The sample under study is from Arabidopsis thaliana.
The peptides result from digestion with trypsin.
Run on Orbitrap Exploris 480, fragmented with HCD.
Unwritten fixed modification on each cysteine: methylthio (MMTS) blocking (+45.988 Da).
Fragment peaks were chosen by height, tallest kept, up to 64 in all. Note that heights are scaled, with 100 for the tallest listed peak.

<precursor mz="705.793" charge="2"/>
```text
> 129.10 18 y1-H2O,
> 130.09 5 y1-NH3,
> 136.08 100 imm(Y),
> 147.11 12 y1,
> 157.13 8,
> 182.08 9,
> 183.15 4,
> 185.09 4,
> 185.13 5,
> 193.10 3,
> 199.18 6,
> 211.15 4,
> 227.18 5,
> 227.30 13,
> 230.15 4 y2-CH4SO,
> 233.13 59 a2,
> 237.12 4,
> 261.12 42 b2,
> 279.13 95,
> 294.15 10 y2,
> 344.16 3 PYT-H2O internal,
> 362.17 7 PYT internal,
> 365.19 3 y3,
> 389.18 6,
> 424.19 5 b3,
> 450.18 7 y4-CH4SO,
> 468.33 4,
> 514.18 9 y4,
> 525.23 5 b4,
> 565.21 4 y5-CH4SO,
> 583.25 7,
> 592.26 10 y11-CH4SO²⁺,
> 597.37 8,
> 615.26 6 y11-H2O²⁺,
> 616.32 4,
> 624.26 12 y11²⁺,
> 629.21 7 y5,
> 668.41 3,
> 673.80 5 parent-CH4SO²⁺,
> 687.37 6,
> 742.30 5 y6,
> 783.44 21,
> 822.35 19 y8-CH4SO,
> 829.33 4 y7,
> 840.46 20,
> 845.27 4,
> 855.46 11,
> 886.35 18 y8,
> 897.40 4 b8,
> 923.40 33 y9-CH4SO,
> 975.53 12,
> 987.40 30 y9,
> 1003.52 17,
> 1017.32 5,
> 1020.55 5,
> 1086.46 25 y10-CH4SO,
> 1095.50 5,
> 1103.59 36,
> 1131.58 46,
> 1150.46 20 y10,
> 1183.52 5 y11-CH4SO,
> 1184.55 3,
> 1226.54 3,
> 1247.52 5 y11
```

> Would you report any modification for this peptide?
Yes, the peptide bears oxidation on M11.

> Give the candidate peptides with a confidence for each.
YPYTGSLDCAM(+15.99)K
Reliability: 99%